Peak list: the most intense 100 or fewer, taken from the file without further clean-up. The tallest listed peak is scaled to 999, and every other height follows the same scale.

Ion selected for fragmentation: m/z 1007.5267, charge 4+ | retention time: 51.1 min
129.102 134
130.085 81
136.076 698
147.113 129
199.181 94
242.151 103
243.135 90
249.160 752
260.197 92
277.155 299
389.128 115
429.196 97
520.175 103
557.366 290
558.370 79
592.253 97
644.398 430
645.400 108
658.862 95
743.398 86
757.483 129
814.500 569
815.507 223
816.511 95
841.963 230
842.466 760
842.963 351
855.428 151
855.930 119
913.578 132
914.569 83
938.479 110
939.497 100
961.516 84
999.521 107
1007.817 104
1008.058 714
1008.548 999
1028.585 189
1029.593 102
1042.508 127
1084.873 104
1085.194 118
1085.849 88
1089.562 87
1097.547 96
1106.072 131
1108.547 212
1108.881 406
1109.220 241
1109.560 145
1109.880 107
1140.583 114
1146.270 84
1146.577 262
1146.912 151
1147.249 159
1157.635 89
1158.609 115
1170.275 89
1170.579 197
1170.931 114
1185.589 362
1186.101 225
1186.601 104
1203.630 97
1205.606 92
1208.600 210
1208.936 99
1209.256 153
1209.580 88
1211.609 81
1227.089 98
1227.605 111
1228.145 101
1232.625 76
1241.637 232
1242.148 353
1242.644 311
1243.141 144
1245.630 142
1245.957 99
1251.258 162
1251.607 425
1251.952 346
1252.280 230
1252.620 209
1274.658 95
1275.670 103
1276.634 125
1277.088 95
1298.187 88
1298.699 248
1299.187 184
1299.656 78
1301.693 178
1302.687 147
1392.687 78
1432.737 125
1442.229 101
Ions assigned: y1-H2O (129.102), y1-NH3 (130.085), immonium Y (136.076), y1 (147.113), a2 (199.181), y2 (260.197), int GSED (389.128), y5 (557.366), y5 isotope (558.370), y6 (644.398), y6 isotope (645.400), y7 (757.483), y8 (814.500), y8 isotope (815.507), y8 2nd isotope (816.511), y9 (913.578), y10 (1028.585), y10 isotope (1029.593), b20-NH3^2+ (1097.547), b20^2+ (1106.072), b11-H2O (1140.583), y11 (1157.635), b11 (1158.609), b23-H2O^2+ (1232.625), b23^2+ (1241.637), b23^2+ isotope (1242.148), b23^2+ 2nd isotope (1242.644), b23^2+ 3rd isotope (1243.141), b24^2+ (1298.187), b24^2+ isotope (1298.699), y13 (1301.693), y13 isotope (1302.687), y14 (1432.737)
Ranking:
- IIAASEKTENTIYDVSFKEASAIIMGSEDVGISPSILK: probable, 90%
Theoretical neutral mass: 4026.0759 Da; Error: +0.5 ppm; Matched intensity: 33%; Bonds covered: 14 of 37; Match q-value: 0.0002; From protein: RNA methyltransferase, TrmH family, group 3 (Celly_2134, F0REY0); Position in protein: 172-209; Observed mass: 4026.078 Da

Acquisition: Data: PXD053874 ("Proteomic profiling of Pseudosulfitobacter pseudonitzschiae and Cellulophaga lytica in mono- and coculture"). The study covers Cellulophaga lytica and Pseudosulfitobacter pseudonitzschiae. Conditions of this sample: material: cells from agar colonies; medium: RMAR agar (1.2% agar). The digestion used trypsin. MS instrument: Orbitrap Exploris 480 | fragmentation: HCD.